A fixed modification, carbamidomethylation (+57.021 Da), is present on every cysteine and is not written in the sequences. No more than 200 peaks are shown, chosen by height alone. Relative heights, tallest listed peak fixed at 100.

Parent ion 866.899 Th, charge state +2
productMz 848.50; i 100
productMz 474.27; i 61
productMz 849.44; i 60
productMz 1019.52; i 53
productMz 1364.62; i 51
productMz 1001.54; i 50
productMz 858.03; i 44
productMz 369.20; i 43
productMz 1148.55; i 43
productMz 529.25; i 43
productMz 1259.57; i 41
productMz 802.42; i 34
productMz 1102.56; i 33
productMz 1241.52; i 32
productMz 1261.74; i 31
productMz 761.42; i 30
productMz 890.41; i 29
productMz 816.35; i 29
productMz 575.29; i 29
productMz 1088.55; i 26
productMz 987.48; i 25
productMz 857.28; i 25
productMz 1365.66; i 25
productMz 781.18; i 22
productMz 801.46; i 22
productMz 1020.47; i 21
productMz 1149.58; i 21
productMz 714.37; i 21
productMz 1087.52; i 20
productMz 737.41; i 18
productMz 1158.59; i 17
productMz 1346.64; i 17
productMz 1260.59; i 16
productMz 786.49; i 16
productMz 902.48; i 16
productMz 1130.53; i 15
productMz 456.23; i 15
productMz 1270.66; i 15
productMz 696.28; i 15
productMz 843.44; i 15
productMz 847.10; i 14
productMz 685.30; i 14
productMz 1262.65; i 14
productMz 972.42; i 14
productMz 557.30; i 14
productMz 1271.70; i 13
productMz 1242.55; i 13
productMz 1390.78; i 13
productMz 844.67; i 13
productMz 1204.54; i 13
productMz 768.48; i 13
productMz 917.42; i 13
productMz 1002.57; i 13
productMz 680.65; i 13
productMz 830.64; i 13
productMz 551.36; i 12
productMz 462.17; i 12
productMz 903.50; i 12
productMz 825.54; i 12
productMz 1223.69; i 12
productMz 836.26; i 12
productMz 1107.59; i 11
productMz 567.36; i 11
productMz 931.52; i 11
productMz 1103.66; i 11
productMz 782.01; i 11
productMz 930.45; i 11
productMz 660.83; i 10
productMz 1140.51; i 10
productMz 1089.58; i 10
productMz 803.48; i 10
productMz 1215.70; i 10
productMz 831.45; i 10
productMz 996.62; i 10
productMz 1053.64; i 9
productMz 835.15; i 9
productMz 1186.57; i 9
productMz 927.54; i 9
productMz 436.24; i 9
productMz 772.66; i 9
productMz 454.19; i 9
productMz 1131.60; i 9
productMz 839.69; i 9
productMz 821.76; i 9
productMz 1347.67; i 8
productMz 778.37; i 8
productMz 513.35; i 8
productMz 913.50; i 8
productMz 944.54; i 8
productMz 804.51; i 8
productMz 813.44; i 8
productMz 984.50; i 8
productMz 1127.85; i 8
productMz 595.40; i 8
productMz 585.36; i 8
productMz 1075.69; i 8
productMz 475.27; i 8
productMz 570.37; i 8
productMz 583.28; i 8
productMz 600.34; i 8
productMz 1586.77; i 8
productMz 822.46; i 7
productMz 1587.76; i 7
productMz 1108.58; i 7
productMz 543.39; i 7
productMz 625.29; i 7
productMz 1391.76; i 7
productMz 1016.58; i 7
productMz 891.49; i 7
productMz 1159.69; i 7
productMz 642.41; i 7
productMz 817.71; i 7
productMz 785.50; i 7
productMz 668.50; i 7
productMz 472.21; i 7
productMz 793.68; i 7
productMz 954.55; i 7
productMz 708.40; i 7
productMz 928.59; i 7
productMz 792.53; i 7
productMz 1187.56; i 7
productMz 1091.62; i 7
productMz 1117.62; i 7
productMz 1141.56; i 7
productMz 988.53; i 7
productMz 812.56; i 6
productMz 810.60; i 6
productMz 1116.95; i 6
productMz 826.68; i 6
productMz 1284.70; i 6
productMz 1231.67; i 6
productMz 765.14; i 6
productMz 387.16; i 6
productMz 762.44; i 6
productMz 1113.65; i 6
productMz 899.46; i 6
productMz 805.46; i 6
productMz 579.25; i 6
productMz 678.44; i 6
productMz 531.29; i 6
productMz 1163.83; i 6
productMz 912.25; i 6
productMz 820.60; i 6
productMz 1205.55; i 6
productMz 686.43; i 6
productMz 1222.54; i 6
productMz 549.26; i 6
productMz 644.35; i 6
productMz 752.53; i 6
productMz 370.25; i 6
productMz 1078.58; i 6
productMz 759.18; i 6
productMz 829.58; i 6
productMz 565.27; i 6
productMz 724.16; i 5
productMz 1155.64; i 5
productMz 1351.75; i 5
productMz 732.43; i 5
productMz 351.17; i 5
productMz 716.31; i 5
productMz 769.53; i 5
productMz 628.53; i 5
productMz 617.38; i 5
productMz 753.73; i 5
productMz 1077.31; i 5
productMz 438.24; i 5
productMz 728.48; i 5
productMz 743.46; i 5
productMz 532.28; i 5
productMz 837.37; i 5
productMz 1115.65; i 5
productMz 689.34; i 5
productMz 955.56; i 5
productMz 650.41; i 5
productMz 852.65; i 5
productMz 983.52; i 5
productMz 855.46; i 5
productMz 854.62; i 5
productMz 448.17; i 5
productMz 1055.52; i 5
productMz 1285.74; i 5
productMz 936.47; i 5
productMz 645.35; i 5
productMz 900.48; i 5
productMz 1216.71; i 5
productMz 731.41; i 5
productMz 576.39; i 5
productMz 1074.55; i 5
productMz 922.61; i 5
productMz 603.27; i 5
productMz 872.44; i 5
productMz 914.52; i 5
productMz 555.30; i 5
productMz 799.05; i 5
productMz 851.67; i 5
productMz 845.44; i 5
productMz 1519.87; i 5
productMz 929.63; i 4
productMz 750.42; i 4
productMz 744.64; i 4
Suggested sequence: [Formyl]-KGEELEEEWTPTEK, tentative, 60%
Peaks accounted for:
474.27 → y4
575.29 → y5
761.42 → y6
890.41 → y7
1019.52 → y8
1148.55 → y9
1261.74 → y10
1390.78 → y11
472.21 → b4
585.36 → b5
714.37 → b6
843.44 → b7
972.42 → b8
1158.59 → b9
1259.57 → b10
1586.77 → b13
456.23 → y4-H2O
872.44 → y7-H2O
454.19 → b4-H2O
567.36 → b5-H2O
1140.51 → b9-H2O
1241.52 → b10-H2O
557.30 → a5 or y5-H2O
1130.53 → y9-H2O or a9
858.03 → precursor-H2O^2+
475.27 → y4 iso1
576.39 → y5 iso1
762.44 → y6 iso1
891.49 → y7 iso1
1020.47 → y8 iso1
1149.58 → y9 iso1
1159.69 → b9 iso1
1260.59 → b10 iso1
1262.65 → y10 iso1
1391.76 → y11 iso1
1587.76 → b13 iso1

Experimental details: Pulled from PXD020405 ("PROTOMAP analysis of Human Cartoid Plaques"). The biological source of the sample is Homo sapiens. Sample details: material: carotid atherosclerotic plaque tissue; clinical group: carotid atherosclerosis; method: SDS-PAGE in-gel tryptic digest, label-free LC-MS/MS; fraction: gel band 2. Peptides were generated by digestion with trypsin. Fragmentation was carried out by CID. Fragment masses are of low resolution, good to about 0.5 m/z.